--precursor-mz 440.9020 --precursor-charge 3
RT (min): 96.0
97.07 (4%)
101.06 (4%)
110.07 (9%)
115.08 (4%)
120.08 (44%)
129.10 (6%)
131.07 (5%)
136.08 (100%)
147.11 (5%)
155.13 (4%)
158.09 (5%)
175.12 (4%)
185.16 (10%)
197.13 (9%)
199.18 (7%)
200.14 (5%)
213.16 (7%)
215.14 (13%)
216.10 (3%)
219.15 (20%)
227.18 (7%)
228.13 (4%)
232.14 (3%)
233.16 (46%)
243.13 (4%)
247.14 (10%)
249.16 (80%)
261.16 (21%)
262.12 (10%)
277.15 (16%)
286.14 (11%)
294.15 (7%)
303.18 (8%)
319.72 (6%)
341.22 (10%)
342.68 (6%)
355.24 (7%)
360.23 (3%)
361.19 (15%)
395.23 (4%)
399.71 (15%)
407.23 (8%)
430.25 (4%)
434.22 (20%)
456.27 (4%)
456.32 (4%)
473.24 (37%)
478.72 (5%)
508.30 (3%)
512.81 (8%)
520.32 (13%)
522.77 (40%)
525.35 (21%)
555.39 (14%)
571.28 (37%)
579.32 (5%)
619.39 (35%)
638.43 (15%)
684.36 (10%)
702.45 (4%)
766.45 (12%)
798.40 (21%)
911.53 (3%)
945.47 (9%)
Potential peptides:
  YIVFNIHMAGR (confident, 99%)
Mods: none | Molecular formula: C61H93N17O14S | Precursor mass error: +2.5 ppm | Backbone bonds with an ion: 10 of 10 | Source protein: LD13361p (Snx27, Q9W486) | Species: Drosophila melanogaster
What each peak is: 175.12 y1, 232.14 y2, 303.18 y3, 434.22 y4, 571.28 y5, 286.14 y5++, 684.36 y6, 342.68 y6++, 798.40 y7, 399.71 y7++, 945.47 y8, 473.24 y8++, 522.77 y9++, 579.32 y10++, 277.15 b2, 158.09 y1-NH3, 249.16 a2, 185.16 int IV-CO, 200.14 int NI-CO, 213.16 int IV, 219.15 int VF-CO, 228.13 int NI, 247.14 int VF, 262.12 int FN, 361.19 int VFN, 110.07 imm H, 120.08 imm F, 136.08 imm Y
Apparently also in the isolation window: LFVLLM[Oxidation]K, charge 2, m/z 440.27; its peaks: 147.11 y1, 261.16 b2, 294.15 y2, 360.23 b3, 407.23 y3, 520.32 y4, 619.39 y5, 766.45 y6

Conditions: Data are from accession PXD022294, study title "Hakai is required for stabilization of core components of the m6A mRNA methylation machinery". Derived from Drosophila melanogaster. The sample: strain: S2R+; material: cells; silac mix: Hakai knockdown (heavy) vs lacZ control knockdown (light), forward. The protease used was trypsin. The instrument was Q Exactive Plus, and the fragmentation method was HCD.